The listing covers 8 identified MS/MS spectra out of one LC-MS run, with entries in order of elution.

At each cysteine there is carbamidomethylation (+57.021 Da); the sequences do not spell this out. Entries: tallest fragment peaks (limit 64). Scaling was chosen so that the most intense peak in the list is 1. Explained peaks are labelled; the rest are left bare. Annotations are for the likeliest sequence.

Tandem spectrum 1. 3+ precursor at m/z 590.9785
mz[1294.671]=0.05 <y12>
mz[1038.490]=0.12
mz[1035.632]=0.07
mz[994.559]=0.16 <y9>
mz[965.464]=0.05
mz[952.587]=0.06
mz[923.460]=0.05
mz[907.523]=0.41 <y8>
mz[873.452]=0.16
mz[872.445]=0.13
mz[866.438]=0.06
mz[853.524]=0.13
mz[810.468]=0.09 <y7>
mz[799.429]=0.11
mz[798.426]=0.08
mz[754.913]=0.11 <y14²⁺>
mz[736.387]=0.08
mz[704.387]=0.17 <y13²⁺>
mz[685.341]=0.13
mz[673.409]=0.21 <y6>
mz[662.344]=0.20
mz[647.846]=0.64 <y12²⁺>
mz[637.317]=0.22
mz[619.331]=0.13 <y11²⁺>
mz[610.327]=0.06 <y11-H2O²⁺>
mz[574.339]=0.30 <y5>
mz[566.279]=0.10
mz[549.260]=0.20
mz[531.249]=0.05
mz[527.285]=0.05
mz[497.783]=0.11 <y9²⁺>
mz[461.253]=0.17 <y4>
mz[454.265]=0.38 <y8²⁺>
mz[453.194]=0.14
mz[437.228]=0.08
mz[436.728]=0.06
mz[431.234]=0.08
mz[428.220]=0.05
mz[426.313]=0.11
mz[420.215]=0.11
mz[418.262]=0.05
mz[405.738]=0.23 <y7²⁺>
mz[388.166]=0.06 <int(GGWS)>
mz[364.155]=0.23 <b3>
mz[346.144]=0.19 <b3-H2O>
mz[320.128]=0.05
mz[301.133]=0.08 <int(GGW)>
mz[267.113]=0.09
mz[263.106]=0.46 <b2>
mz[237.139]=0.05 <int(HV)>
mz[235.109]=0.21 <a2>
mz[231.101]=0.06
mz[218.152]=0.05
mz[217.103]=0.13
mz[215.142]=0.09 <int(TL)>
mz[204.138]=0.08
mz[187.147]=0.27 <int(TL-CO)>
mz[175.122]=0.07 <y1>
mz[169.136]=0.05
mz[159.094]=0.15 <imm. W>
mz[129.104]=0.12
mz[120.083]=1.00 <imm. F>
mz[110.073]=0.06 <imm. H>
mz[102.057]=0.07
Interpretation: FDTLGGWSPHVLSAQR
P(correct): 0.99
Mods: none; Backbone bonds with an ion: 11 of 15

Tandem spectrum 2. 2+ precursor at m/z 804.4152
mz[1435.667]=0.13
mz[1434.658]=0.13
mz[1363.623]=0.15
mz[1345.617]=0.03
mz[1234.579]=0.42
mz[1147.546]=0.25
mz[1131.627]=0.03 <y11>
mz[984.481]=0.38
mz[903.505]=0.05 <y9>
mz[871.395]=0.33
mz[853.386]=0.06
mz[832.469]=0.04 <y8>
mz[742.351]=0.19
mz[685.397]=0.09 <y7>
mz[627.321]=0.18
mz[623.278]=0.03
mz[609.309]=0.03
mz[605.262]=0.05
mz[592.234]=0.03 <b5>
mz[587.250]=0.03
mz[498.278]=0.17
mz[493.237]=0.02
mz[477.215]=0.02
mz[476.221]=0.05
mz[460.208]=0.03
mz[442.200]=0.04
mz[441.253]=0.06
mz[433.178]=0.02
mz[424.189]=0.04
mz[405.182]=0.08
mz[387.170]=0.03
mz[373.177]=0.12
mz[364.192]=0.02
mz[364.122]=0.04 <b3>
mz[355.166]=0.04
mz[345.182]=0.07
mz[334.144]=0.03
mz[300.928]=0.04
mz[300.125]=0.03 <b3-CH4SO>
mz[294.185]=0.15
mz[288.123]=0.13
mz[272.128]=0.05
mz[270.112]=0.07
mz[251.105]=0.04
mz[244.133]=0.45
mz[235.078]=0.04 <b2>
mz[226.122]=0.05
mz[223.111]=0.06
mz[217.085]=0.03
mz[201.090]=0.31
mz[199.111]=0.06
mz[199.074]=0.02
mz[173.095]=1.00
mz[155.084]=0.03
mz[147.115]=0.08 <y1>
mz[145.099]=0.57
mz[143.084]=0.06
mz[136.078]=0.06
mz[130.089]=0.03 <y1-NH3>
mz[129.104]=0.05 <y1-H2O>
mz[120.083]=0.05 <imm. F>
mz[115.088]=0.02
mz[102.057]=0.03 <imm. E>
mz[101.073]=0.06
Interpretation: SM[Oxidation]ELDIAFPSPTGVK
P(correct): 0.90
Mods: oxidation on M2; Backbone bonds with an ion: 8 of 14; Protein: ATP-dependent DNA helicase (pcrA, A0A2X0S2N2); Protein positions: 710-724
Further peaks fit a co-eluting peptide: TAAESYLEDEGFFK [z=2] - b2 173.10, b3 244.13, y2 294.19, b4 373.18, y3 441.25, b5 460.21, y4 498.28, b6 623.28, y5 627.32, y6 742.35, y7 871.40, y8 984.48, y9 1147.55, y10 1234.58, y11 1363.62, y12 1434.66

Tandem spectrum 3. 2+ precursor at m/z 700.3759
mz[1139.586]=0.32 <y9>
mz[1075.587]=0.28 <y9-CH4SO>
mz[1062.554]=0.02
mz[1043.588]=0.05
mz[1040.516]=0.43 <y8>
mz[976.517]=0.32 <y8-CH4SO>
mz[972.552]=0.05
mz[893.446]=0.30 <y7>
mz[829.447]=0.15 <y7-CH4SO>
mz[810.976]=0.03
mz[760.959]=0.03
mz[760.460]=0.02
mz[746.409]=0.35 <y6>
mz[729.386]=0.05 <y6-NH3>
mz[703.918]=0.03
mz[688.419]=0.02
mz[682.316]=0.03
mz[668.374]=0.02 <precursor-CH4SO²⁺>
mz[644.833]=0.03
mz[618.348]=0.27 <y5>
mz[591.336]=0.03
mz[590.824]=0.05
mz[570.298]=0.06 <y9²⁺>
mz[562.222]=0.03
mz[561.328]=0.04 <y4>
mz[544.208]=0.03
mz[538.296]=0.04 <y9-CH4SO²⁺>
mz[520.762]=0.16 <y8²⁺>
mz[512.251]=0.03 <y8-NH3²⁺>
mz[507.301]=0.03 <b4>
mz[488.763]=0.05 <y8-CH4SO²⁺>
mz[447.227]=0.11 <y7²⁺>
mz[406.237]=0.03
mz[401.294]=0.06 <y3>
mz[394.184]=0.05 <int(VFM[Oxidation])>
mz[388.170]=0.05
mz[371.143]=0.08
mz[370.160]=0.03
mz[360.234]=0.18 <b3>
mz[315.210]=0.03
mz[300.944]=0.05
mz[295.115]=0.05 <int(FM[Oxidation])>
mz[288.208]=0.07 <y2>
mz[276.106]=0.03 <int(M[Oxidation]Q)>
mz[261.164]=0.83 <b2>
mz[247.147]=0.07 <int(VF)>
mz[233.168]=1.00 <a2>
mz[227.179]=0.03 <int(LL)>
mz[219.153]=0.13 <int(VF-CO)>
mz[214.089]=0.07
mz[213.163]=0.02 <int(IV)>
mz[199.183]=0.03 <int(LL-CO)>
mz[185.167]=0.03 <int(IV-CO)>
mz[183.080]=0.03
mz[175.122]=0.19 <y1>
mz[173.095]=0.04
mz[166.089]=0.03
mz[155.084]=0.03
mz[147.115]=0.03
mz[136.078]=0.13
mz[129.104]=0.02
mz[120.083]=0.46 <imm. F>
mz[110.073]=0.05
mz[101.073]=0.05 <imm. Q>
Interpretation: FIVFM[Oxidation]QGCLLR
P(correct): 0.99
Mods: oxidation on M5; Backbone bonds with an ion: 9 of 10; Protein: Pyruvate formate-lyase-activating enzyme (pflA, A0A1D2L398); Protein positions: 25-35

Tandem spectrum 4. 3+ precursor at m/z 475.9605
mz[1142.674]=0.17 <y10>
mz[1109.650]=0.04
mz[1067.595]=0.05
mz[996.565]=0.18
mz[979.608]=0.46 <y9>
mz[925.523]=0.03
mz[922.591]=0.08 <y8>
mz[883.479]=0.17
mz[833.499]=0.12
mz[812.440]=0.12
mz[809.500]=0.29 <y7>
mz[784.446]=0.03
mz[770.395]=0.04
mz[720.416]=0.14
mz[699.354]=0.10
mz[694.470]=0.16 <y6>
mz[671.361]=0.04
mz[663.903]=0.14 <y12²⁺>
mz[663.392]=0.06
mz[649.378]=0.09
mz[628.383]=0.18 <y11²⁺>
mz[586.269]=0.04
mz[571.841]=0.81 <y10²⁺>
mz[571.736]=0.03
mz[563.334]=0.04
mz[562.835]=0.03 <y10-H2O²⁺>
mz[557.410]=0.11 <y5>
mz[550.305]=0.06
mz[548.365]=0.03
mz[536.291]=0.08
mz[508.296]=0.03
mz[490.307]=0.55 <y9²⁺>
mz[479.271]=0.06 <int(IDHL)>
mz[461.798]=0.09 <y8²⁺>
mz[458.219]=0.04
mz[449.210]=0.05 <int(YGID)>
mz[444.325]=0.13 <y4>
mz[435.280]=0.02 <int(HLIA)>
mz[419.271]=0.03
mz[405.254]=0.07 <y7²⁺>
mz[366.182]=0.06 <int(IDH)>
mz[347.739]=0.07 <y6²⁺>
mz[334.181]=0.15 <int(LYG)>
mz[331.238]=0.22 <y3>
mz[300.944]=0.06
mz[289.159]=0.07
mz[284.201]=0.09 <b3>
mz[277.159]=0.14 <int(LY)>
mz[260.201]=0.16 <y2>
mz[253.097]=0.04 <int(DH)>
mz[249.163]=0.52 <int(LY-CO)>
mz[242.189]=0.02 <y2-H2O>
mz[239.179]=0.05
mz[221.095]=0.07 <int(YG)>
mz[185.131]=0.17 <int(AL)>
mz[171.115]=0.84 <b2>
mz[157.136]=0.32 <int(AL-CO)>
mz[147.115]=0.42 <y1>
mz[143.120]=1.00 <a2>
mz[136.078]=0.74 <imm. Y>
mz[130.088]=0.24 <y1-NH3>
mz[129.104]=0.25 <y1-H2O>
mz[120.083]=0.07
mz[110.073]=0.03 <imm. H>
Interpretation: VALYGIDHLIALK
P(correct): 0.99
Mods: none; Backbone bonds with an ion: 12 of 12

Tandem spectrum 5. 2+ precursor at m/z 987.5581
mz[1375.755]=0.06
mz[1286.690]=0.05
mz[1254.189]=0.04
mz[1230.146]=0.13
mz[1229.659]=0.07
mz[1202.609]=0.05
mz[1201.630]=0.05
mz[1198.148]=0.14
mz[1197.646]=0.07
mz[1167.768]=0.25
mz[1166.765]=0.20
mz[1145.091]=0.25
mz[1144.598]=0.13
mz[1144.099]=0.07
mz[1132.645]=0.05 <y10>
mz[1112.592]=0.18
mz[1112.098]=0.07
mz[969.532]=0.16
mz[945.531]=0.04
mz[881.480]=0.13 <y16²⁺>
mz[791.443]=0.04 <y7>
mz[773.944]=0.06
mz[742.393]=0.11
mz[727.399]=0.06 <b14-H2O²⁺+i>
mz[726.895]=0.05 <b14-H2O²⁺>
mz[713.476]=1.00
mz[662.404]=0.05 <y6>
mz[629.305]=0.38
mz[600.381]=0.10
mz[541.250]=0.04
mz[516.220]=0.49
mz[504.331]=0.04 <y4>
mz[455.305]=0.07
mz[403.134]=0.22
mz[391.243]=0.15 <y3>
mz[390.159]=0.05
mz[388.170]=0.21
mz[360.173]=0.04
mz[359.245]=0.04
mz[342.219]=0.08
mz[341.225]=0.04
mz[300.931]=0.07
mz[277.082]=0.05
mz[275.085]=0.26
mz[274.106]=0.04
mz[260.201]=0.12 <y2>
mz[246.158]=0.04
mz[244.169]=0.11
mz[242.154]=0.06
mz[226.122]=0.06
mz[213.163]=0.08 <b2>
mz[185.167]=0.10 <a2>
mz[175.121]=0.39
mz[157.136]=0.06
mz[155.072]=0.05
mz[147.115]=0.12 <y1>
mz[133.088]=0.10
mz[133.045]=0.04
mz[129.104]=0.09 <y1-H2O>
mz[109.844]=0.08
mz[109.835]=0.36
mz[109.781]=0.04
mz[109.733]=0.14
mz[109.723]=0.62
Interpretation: LVSEGIDKDLIESAIMLK
P(correct): 0.90
Mods: none; Backbone bonds with an ion: 8 of 17

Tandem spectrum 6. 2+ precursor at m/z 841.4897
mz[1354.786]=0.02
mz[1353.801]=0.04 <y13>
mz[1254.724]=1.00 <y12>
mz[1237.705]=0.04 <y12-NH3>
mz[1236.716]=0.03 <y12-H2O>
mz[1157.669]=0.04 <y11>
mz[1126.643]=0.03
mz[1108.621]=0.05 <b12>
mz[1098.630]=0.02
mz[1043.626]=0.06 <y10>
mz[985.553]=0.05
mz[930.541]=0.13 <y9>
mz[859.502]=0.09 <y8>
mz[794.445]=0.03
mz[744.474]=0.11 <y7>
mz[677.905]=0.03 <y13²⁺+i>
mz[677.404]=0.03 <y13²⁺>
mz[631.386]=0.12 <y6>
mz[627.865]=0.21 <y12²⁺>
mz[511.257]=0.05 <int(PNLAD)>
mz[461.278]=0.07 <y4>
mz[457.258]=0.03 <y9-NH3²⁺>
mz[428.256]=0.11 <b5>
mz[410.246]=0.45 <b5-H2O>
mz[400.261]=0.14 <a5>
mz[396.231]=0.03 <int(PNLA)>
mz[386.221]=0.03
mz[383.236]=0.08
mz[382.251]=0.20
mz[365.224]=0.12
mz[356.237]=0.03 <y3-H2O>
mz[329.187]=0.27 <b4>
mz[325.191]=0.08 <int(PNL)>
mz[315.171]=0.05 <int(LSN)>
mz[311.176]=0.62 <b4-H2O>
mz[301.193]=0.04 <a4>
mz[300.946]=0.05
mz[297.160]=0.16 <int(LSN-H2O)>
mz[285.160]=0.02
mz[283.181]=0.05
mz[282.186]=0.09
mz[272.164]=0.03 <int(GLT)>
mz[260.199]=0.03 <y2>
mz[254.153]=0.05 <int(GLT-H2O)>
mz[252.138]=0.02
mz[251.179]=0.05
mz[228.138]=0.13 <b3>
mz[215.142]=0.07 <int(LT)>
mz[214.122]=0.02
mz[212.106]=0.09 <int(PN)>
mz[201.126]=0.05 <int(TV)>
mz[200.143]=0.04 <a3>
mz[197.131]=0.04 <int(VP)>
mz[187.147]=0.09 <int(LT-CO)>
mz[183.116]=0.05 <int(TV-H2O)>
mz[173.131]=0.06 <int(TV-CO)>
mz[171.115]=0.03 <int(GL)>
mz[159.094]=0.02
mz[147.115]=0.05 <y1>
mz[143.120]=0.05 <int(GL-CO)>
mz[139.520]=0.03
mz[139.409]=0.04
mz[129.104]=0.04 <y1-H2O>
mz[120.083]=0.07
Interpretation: GGLTVPNLADLGLSNIK
P(correct): 0.99
Mods: none; Backbone bonds with an ion: 13 of 16; Protein: Phosphopentomutase (deoB, A0A1D2KBN2); Protein positions: 43-59

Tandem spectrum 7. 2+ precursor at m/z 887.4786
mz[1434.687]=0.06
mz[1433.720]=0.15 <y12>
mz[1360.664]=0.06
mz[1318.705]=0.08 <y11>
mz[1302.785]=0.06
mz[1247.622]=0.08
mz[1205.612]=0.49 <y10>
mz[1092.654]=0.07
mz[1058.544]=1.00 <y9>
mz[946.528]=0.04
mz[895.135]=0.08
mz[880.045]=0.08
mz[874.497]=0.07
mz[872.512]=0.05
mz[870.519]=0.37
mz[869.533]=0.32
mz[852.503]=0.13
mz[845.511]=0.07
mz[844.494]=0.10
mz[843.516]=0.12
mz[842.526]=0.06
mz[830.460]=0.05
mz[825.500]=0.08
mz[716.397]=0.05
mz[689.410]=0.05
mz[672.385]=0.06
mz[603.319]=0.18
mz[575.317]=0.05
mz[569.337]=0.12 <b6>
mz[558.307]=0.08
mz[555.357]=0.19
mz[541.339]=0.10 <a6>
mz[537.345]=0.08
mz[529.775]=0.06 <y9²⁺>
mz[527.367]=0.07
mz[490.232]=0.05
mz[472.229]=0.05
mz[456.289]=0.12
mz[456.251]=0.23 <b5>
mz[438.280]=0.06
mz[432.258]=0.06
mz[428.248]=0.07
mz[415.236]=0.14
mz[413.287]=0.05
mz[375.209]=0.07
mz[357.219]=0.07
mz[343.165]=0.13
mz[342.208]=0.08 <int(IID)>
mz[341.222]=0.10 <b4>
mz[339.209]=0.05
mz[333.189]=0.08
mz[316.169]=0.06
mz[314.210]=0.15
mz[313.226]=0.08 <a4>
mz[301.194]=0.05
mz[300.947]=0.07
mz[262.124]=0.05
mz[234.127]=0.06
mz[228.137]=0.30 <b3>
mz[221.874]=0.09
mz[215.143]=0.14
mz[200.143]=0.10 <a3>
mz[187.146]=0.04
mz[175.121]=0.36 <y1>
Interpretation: GGIIDIFPMTETNPLR
P(correct): 0.90
Mods: none; Backbone bonds with an ion: 6 of 15; Protein: Transcription-repair-coupling factor (mfd, A0A2X0SDE7); Protein positions: 179-194

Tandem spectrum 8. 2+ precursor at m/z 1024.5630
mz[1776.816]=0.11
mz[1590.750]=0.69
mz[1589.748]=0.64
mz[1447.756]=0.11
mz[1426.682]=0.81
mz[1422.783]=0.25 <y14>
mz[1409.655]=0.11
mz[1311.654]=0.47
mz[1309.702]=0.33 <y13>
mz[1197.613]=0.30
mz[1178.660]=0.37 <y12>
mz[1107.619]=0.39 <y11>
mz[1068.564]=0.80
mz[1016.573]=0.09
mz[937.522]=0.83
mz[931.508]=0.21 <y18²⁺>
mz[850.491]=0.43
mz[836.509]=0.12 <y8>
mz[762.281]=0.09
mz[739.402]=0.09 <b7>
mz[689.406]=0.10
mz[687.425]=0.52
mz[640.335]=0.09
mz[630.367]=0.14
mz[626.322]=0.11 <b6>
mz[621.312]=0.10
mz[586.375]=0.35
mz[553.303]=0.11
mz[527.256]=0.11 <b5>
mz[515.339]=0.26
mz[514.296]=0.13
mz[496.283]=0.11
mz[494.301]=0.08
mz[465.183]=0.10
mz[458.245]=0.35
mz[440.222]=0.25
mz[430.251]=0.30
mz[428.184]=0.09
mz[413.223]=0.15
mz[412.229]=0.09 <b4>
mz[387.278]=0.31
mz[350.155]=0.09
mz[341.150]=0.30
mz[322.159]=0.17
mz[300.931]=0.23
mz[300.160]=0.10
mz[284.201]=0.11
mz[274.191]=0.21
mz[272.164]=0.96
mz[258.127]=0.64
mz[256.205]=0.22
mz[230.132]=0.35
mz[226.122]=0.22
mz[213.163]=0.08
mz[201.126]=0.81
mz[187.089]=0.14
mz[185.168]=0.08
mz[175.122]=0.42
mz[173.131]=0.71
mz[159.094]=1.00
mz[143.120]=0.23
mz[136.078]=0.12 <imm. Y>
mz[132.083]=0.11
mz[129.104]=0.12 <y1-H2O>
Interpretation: VSPQDVLMAGDVGYLTAAIK
P(correct): 0.90
Mods: none; Backbone bonds with an ion: 8 of 19; Protein: Elongation factor 4 (lepA, A0A1D2JX39); Protein positions: 253-272
Further peaks fit a co-eluting peptide: TVAWYDNEMSYTAQLVR [z=2] - y1 175.12, b2 201.13, b3 272.16, y2 274.19, y3 387.28, b4 458.25, y4 515.34, y5 586.38, b5 621.31, y6 687.43, y7 850.49, y8 937.52, y9 1068.56, y10 1197.61, y11 1311.65, y12 1426.68, y13 1589.75

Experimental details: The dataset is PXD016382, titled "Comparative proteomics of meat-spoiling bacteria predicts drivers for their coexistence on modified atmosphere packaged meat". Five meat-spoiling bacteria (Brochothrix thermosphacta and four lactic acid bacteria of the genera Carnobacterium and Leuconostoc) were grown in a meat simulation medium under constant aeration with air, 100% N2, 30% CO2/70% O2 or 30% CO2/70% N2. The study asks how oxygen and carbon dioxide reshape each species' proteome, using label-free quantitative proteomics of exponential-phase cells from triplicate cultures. Protein cleavage by trypsin. Note that the data were acquired on Q Exactive HF-X with HCD fragmentation.